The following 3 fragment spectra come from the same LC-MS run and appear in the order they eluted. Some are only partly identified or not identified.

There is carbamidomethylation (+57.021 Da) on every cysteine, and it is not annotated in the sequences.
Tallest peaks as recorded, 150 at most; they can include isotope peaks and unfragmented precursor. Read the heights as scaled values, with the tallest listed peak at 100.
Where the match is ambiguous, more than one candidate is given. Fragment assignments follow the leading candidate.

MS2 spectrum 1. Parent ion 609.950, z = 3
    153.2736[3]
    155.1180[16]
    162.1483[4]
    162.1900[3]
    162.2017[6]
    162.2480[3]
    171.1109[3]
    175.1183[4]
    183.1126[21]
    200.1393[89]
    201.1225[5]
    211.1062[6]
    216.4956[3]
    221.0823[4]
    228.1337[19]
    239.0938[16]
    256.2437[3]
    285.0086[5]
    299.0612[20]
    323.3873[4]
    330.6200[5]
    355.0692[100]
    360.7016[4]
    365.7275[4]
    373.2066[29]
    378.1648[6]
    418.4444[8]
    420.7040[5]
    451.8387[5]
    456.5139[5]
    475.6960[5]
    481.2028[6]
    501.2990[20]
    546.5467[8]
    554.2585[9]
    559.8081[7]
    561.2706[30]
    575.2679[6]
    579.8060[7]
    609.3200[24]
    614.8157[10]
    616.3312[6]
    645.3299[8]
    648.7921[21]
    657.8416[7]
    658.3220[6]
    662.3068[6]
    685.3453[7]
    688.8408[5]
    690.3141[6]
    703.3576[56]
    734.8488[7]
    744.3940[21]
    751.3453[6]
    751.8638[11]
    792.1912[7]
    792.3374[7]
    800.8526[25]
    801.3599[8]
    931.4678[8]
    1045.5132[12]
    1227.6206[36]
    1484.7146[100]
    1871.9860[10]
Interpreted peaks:
ion	m/z
int SL-H2O	183.1126
a2+	200.1393
int SL	201.1225
b2-NH3+	211.1062
b2+	228.1337
y3+	373.2066
y4+	501.2990
y10++	579.8060
y5+	616.3312
y12-NH3++	658.3220
b7-H3PO4+	685.3453
y6+	703.3576
y14-H3PO4++	751.8638
y14-NH3++	792.3374
y14++	800.8526
y14++ isotope	801.3599
y8+	931.4678
y9+	1045.5132
y11-H2O+	1227.6206
Top hit: NLTS[+79.9663]SSLNDISDKPEK
Assignment confidence: long shot
Alternative assignments: NLT[+79.9663]SSSLNDISDKPEK [long shot]; NLTSS[+79.9663]SLNDISDKPEK [long shot]; NLTSSS[+79.9663]LNDISDKPEK [long shot]
Positional isomers that this scan does not fully resolve.

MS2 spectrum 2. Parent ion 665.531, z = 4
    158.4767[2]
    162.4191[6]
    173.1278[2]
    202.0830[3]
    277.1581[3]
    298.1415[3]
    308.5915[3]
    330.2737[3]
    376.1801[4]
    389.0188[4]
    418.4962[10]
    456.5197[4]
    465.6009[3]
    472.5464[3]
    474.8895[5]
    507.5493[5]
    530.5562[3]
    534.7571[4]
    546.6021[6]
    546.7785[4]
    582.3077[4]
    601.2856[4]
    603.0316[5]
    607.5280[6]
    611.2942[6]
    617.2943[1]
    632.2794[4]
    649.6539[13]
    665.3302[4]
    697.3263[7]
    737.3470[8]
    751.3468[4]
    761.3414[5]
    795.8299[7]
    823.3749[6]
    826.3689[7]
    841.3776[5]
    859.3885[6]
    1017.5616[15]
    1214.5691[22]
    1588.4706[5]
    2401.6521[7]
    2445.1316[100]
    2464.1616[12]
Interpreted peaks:
ion	m/z
y2-NH3+	277.1581
y12+++	507.5493
y8++	534.7571
y4+	582.3077
y5+	697.3263
y6+	826.3689
b8-H2O+	841.3776
b8+	859.3885
Top hit: EYLHSAGTIS[+79.9663]PTSS[+79.9663]LEEDKCFK
Assignment confidence: long shot
Alternative assignments: EYLHSAGTIS[+79.9663]PTS[+79.9663]SLEEDKCFK [long shot]; EYLHSAGTIS[+79.9663]PT[+79.9663]SSLEEDKCFK [long shot]
Positional isomers that this scan does not fully resolve.

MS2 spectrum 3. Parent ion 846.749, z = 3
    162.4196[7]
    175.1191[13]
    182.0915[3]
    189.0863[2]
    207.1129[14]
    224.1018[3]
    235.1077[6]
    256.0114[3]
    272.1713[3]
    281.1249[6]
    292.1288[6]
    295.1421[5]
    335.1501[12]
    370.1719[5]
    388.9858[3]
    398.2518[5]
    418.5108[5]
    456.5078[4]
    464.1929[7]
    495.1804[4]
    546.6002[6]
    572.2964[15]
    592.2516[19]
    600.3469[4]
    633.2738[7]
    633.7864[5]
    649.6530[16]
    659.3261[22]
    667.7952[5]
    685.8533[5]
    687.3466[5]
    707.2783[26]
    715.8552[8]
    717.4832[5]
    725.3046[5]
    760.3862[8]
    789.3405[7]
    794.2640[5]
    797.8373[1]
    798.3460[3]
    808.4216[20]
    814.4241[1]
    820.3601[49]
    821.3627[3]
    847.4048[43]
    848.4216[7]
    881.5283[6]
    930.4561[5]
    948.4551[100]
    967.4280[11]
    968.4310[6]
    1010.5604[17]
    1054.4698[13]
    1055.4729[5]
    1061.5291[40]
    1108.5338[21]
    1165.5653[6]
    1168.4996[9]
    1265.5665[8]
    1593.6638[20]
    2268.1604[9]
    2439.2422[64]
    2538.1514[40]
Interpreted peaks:
ion	m/z
y1+	175.1191
int GPSQ	370.1719
b3+	398.2518
y4+	572.2964
y5+	659.3261
y12++	687.3466
y13++	715.8552
b8-H3PO4+	881.5283
y8+	948.4551
b9-H3PO4+	1010.5604
y9+	1061.5291
b9+	1108.5338
b10+	1165.5653
Top hit: RLQLS[+79.9663]TSLEGPSQITSTSPYHR
Assignment confidence: toss-up
Alternative assignments: RLQLSTS[+79.9663]LEGPSQITSTSPYHR [long shot]; RLQLST[+79.9663]SLEGPSQITSTSPYHR [long shot]
Positional isomers that this scan does not fully resolve.
Protein: Calcium/calmodulin-dependent protein kinase type 1-like isoform X1 (LOC113050320, A0A6P6K999)

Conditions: The sample material stems from Carassius carassius. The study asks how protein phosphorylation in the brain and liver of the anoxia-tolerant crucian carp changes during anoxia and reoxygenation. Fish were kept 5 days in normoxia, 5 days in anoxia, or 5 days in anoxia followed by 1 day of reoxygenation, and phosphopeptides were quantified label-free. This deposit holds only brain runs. The sample: material: brain; extract: phosphopeptides (TiO2 enrichment). Enzyme used for proteolysis: trypsin. MS/MS acquired on Q Exactive.